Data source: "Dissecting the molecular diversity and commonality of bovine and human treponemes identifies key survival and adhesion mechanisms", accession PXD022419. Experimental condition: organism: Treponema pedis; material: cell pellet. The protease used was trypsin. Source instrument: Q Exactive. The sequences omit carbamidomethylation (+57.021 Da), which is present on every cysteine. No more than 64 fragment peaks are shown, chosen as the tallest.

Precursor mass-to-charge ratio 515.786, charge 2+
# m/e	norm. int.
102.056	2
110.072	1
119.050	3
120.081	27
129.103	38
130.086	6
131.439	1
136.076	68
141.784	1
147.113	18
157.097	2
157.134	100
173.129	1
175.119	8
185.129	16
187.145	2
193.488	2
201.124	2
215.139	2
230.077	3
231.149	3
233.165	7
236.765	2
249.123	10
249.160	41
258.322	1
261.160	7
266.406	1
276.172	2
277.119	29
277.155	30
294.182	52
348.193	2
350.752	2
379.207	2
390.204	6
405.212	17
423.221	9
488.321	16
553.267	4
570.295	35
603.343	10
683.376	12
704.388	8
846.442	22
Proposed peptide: AIYIFEFK
Confidence in the match: 50%
Alternative assignments: AIYLFEFK [50%]
Fragment ions under the best match: y1 (147.113), y2 (294.182), y3 (423.221), y4 (570.295), y5 (683.376), y6 (846.442), b2 (185.129), b3 (348.193), y1-H2O (129.103), y1-NH3 (130.086), y2-H2O (276.172), y2-NH3 (277.155), y3-H2O (405.212), y4-NH3 (553.267), a2 (157.134), internal-IF-CO (233.165), internal-FE-CO (249.123), internal-IF (261.160), internal-FE (277.119), internal-IFE (390.204), imm(E) (102.056), imm(F) (120.081), imm(Y) (136.076)